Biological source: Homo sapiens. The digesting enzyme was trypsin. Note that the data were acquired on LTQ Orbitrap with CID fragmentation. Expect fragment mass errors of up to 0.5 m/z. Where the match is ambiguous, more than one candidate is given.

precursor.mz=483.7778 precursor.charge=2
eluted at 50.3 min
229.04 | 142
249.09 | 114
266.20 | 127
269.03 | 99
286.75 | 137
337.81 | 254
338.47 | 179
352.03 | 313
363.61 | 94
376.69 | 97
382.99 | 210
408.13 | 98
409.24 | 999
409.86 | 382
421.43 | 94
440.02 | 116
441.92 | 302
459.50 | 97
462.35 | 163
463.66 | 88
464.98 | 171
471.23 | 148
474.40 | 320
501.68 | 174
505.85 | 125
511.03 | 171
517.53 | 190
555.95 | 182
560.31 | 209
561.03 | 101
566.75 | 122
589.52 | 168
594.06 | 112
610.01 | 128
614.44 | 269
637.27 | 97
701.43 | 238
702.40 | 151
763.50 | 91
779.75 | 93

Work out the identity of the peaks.
y6: 701.43
b2 +HK: 266.20
b5 +PLL: 589.52
b6^2 +I: 352.03
b7^2 +D: 409.24
b2-NH3: 249.09
precursor-H2O^2: 474.40

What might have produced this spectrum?
1. HKPLLIDM, 95%

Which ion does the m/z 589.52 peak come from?
The peak at m/z 589.52 is the ion b5, which here means the first 5 residues (HKPLL), charge 1+.